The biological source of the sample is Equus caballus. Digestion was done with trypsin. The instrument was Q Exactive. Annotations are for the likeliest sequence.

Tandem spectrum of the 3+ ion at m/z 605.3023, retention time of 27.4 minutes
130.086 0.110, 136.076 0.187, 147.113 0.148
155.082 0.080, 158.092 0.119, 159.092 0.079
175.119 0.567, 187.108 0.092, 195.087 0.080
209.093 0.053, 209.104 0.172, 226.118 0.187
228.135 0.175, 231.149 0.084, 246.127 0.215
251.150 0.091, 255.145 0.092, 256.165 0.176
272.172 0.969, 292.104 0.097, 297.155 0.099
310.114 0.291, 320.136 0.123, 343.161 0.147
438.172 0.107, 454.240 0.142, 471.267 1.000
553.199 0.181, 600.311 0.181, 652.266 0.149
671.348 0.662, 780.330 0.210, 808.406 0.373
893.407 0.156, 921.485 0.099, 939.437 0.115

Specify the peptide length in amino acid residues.
17 amino acid residues.

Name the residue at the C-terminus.
R = arginine.

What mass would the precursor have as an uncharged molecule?
Neutral mass = 3 × (m/z − 1.00728) = 1812.885 Da.

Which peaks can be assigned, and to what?
mz,ion
175.12,y1 +R
471.27,y5
600.31,y6 +E
671.35,y7 +A
808.41,y8 +H
921.49,y9 +L
310.11,b3 +DGH
438.17,b4 +Q
553.20,b5 +D
652.27,b6 +V
780.33,b7 +Q
893.41,b8 +L
158.09,y1-NH3
454.24,y5-NH3
292.10,b3-H2O
155.08,internal-PG
195.09,internal-GH
209.10,internal-HA
226.12,internal-PGA
228.14,internal-VQ
251.15,internal-LH
297.16,internal-PGAA
343.16,internal-QDV

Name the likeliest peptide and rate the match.
DGHQDVQLLHAEPGAAR, 99%

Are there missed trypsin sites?
Count: 0.